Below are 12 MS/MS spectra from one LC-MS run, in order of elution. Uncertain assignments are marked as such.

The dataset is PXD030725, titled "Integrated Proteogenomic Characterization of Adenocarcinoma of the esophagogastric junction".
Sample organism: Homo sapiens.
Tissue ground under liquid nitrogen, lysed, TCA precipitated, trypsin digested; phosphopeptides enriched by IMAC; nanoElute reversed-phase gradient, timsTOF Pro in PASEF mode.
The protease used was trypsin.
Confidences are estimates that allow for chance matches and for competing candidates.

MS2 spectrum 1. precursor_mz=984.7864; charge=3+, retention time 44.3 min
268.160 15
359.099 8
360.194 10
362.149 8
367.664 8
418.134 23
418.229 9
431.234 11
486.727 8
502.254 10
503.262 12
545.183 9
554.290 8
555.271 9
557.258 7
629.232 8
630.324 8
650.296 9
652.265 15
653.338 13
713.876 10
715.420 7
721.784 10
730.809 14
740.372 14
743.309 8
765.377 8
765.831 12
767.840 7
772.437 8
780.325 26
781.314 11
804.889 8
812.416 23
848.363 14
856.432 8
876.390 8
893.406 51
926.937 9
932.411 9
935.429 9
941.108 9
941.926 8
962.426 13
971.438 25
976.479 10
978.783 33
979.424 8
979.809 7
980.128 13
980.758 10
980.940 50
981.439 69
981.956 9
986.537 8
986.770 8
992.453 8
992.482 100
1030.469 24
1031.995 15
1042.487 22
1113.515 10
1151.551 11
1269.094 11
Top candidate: HVN[Deamidated]GQDQIVPGLYAC[Carbamidomethyl]GEAAC[Carbamidomethyl]ASVHGANR [0.85]
Backbone bonds with an ion: 15 of 27 | Protein match: Succinate dehydrogenase [ubiquinone] flavoprotein subunit, mitochondrial (SDHA, P31040) | Location: 424-451 | Neutral mass: 2951.337 Da | Residues whose order the peaks leave open: H1-D6, G11-L12, A14-C15, G16-E17, C20-A21, H24-G25, A26-R28
Peak assignments:
mz,ion
360.194,y3
554.290,y5
653.338,y6
740.372,y7
971.438,y9
1042.487,y10
1113.515,y11
557.258,y11^2
650.296,y13^2
765.831,y15^2
932.411,y18^2
980.940,y19^2
1030.469,y20^2
652.265,b6
780.325,b7
893.406,b8
992.482,b9
630.324,b12^2
721.784,y14-NH3^2
876.390,b8-NH3
978.783,p-H2O^3
418.134,int. AC[Carbamidomethyl]GE
981.439,y19^2+i

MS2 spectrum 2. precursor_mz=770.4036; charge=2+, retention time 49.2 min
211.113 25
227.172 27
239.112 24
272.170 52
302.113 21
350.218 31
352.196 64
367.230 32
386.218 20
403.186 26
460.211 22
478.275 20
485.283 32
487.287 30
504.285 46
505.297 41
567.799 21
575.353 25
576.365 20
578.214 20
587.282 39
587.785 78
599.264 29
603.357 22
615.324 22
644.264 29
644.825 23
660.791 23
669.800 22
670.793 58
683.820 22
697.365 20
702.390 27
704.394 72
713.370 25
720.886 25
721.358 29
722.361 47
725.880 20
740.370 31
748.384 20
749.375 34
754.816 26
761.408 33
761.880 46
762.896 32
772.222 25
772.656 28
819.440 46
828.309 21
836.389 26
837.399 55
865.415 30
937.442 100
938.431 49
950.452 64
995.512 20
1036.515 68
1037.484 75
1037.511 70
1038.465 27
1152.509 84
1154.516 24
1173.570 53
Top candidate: no confident match
Neutral mass: 1538.793 Da

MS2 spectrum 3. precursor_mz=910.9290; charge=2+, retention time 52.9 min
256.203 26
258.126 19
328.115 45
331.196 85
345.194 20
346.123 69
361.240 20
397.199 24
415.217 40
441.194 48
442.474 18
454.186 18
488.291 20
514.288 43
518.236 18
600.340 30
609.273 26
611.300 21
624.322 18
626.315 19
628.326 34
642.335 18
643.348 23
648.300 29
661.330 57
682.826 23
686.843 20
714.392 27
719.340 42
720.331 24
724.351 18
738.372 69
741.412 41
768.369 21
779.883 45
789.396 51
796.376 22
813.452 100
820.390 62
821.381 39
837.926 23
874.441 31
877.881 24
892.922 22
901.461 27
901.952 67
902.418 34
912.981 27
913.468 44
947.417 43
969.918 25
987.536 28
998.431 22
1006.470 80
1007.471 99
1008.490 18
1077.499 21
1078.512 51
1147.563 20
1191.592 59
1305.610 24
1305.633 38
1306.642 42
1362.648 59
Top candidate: N[Deamidated]ETLGGTC[Carbamidomethyl]LNVGC[Carbamidomethyl]IPSK [0.95]
Backbone bonds with an ion: 8 of 16 | Protein match: Dihydrolipoyl dehydrogenase, mitochondrial (DLD, P09622) | Location: 73-89 | Neutral mass: 1819.843 Da | Residues whose order the peaks leave open: N1-T3, G6-T7, N10-V11, G12-I14, P15-K17
Peak assignments:
mz,ion
331.196,y3
661.330,y6
874.441,y8
987.536,y9
1147.563,y10
1305.633,y12
1362.648,y13
738.372,y14^2
346.123,b3
947.417,b9
779.883,y15-H2O^2
328.115,b3-H2O
441.194,b4-H2O
902.418,p-NH3^2
1306.642,y12+i

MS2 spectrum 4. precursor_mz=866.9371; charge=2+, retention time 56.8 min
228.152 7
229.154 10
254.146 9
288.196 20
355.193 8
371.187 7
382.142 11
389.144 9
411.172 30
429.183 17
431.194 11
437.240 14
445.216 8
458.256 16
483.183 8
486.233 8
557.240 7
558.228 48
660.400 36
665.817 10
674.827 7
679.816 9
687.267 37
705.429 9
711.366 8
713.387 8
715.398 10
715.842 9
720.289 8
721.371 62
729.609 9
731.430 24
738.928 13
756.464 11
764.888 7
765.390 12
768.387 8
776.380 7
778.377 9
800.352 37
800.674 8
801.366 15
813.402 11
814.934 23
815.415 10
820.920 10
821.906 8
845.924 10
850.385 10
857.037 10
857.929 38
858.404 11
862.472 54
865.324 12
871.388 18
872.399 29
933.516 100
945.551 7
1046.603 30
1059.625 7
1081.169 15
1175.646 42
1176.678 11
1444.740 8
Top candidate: [Carbamidomethyl]-FSHEEIAMATVTALR [0.85]
Backbone bonds with an ion: 10 of 14 | Protein match: Fructose-bisphosphate aldolase A (ALDOA, P04075) | Location: 244-258 | Neutral mass: 1731.860 Da | Residues whose order the peaks leave open: T10-A13, L14-R15
Peak assignments:
mz,ion
288.196,y2
660.400,y6
731.430,y7
862.472,y8
933.516,y9
1046.603,y10
1175.646,y11
721.371,y13^2
764.888,y14^2
429.183,b3
558.228,b4
687.267,b5
800.352,b6
871.388,b7
458.256,y9-H2O^2
411.172,b3-H2O
857.929,p-H2O^2
858.404,p-NH3^2
483.183,int. SHEE
765.390,y14^2+i

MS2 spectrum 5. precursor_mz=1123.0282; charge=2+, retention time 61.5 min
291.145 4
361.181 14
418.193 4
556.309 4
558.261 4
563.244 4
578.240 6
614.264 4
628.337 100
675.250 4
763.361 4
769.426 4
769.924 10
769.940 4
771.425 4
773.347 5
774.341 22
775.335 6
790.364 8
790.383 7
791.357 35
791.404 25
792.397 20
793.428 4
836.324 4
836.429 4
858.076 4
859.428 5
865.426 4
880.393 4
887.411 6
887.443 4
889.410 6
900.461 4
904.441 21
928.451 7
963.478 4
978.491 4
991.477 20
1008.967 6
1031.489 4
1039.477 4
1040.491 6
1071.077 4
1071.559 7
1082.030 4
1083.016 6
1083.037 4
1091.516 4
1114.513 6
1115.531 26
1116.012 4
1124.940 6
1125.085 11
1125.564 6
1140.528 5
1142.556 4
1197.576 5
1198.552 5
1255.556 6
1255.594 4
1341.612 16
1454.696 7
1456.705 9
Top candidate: DLYAN[Deamidated]NVLSGGTTM[Oxidation]YPGIADR [0.90]
Backbone bonds with an ion: 11 of 20 | Neutral mass: 2244.042 Da | Residues whose order the peaks leave open: D1-L2, Y3-N5, N6-V7, T13-M14, P16-I18, A19-R21
Peak assignments:
mz,ion
361.181,y3
628.337,y6
791.404,y7
1039.477,y9
1140.528,y10
1197.576,y11
1341.612,y13
1454.696,y14
1008.967,y19^2
578.240,b5
791.357,b7
904.441,b8
991.477,b9
675.250,b6-NH3
773.347,b7-H2O
774.341,b7-NH3
887.411,b8-NH3
763.361,a7
963.478,a9
1114.513,p-NH3^2

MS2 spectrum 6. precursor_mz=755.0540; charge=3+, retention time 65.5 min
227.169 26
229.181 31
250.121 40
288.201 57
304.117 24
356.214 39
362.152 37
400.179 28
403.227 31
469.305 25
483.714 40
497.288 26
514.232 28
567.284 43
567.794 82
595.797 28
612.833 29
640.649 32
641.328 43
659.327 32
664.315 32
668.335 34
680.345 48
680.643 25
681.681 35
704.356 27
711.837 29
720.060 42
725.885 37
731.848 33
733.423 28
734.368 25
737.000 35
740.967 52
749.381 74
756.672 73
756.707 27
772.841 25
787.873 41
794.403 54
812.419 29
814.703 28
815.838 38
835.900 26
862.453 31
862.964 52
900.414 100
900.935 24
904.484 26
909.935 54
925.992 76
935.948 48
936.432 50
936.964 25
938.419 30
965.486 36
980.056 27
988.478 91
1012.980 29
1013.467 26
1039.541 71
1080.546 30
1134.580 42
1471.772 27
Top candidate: NADLQVLKPEPELVYEDLR plus a sodium ion in place of a proton (+21.982 Da), site not determined [0.35]
Neutral mass: 2262.140 Da
Peak assignments:
mz,ion
288.201,y2
403.227,y3
794.403,y6
680.345,y11^2
1039.541,y17^2
904.484,b8
988.478,b17^2
749.381,p-NH3^3

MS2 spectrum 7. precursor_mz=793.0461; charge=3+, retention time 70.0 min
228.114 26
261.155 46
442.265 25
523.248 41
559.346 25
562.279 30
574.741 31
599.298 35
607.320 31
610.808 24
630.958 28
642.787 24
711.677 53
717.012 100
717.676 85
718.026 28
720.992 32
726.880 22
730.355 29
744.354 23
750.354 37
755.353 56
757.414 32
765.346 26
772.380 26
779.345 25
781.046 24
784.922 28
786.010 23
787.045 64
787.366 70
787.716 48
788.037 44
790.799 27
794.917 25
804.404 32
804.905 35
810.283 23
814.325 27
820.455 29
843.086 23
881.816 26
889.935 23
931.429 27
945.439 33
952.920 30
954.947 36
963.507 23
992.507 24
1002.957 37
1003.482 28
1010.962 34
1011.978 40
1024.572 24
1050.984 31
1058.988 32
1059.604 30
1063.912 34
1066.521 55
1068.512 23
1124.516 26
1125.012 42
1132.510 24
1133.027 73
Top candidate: none found
Neutral mass: 2376.116 Da

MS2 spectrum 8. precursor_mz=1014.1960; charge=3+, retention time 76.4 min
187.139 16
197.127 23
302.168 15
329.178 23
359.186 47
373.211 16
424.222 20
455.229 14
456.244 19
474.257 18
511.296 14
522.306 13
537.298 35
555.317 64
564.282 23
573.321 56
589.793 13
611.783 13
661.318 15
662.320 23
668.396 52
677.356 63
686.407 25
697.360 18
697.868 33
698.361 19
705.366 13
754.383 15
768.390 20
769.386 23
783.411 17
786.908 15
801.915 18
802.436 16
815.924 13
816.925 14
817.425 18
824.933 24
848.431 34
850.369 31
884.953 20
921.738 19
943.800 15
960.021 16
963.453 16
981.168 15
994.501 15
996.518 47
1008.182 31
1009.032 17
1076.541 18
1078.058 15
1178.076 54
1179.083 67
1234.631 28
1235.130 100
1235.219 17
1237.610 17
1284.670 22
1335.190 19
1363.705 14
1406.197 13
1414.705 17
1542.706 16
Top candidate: TLTGTVIDSGDGVT[Dehydrated]HVIPVAEGYVIGSC[Carbamidomethyl]IK [0.10] or TLTGTVID[Dehydrated]SGDGVTHVIPVAEGYVIGSC[Carbamidomethyl]IK [0.10] or TLTGTVIDSGD[Dehydrated]GVTHVIPVAEGYVIGSC[Carbamidomethyl]IK [0.10] or TLTGTVIDS[Dehydrated]GDGVTHVIPVAEGYVIGSC[Carbamidomethyl]IK [0.05]
Too few site-determining ions to place the modification firmly.
Neutral mass: 3039.566 Da
Peak assignments, taking the likeliest candidate:
mz,ion
564.282,y5
996.518,y9
1234.631,y24^2
373.211,b4
474.257,b5
573.321,b6
686.407,b7
768.390,b16^2
824.933,b17^2
589.793,y11-H2O^2
197.127,b2-H2O
456.244,b5-H2O
555.317,b6-H2O
668.396,b7-H2O
815.924,b17-H2O^2
1008.182,p-H2O^3

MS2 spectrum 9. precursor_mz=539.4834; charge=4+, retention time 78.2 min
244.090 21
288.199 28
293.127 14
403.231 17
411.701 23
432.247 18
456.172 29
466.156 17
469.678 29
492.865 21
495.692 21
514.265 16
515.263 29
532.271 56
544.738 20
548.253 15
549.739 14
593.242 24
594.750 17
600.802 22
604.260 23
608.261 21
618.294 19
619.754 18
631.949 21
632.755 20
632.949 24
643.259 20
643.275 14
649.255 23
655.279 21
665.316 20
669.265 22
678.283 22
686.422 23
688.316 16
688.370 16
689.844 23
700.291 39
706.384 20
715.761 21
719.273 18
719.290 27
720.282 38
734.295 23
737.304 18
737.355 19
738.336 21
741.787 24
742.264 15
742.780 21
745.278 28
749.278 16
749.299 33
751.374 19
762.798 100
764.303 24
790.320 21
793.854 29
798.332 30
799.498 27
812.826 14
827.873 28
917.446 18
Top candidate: DQQEAALVDMVNDGVEDLR with a calcium ion in place of two protons (+37.947 Da); the site is not settled [0.90]
Protein match: Glutathione S-transferase P (GSTP1, P09211) | Location: 83-101 | Neutral mass: 2153.904 Da
Peak assignments:
mz,ion
288.199,y2
403.231,y3
532.271,y4
688.370,y6
593.242,y10^2
700.291,y12^2
827.873,y15^2
244.090,b2
643.275,b6
514.265,y4-H2O
469.678,y8-NH3^2
738.336,b7-H2O

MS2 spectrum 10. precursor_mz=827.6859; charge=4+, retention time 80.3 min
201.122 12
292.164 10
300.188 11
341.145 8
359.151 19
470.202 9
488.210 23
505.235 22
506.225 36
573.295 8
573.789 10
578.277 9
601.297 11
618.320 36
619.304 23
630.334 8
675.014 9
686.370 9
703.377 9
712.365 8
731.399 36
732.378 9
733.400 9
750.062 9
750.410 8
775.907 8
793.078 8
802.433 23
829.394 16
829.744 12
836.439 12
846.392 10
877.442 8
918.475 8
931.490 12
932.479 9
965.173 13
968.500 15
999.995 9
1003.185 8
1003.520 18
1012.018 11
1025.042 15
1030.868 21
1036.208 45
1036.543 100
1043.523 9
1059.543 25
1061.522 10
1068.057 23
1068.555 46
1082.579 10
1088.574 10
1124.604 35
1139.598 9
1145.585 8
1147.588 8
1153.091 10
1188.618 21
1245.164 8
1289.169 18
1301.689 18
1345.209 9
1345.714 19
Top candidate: SIVDYKPNLDLLEQQHQLIQEALIFDN[Ammonia-loss]K [0.45]
Neutral mass: 3306.714 Da
Peak assignments:
mz,ion
359.151,y3
506.225,y4
619.304,y5
932.479,y8
1139.598,y19^2
1301.689,y22^2
965.173,y24^3
1003.520,y25^3
1036.543,y26^3
201.122,b2
300.188,b3
578.277,b5
1145.585,b10
573.295,b10^2
686.370,b12^2
1068.057,b18^2
712.365,b18^3
1124.604,b19^2
750.062,b19^3
1188.618,b20^2
1345.209,b23^2
341.145,y3-H2O
488.210,y4-H2O
601.297,y5-H2O
1043.523,y9-NH3
1059.543,b18-NH3^2
292.164,int. YK
1068.555,b18^2+i
1345.714,b23^2+i

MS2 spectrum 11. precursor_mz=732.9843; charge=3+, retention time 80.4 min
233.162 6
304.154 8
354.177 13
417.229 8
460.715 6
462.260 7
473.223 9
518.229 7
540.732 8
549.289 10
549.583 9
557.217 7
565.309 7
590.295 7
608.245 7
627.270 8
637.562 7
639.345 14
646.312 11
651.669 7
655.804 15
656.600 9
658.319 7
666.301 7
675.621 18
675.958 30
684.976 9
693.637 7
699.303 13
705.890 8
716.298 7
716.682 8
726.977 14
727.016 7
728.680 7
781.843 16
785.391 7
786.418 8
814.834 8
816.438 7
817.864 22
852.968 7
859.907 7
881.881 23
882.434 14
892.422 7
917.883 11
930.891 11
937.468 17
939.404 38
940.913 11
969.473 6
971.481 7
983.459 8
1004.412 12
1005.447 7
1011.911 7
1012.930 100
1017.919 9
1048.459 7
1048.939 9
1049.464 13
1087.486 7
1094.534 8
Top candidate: TAFDEAIAELDTLNEESYK with a calcium ion in place of two protons (+37.947 Da) (unlocalised) [0.40]
Neutral mass: 2195.931 Da
Peak assignments:
mz,ion
983.459,y8
781.843,y13^2
881.881,y15^2
939.404,y16^2
1012.930,y17^2
675.621,y17^3
1048.459,y18^2
699.303,y18^3
540.732,y9-H2O^2
716.298,y12-H2O^2
930.891,y16-NH3^2
1004.412,y17-NH3^2
726.977,p-H2O^3
675.958,y17^3+i

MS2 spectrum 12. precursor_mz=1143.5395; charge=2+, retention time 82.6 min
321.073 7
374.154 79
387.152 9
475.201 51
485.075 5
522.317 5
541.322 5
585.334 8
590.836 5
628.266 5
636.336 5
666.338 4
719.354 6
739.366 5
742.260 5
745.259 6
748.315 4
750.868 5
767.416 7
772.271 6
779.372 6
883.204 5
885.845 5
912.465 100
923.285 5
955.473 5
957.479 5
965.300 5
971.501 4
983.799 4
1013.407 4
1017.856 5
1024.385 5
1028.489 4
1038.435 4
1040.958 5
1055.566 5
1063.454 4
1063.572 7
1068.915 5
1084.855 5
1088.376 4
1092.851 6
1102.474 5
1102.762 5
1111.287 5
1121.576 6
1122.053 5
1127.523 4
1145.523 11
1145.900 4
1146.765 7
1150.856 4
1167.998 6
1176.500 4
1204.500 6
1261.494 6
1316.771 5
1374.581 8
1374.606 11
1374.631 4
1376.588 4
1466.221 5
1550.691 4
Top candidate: EAM[Oxidation]QQADDWLGIPQVITPEE [0.35] or EAMQQADDW[Oxidation]LGIPQVITPEE [0.10]
Too few site-determining ions to place the modification firmly.
Neutral mass: 2285.064 Da
Peak assignments, taking the likeliest candidate:
mz,ion
374.154,y3
475.201,y4
912.465,y8
1204.500,b10
1261.494,b11
1374.606,b12
1176.500,a10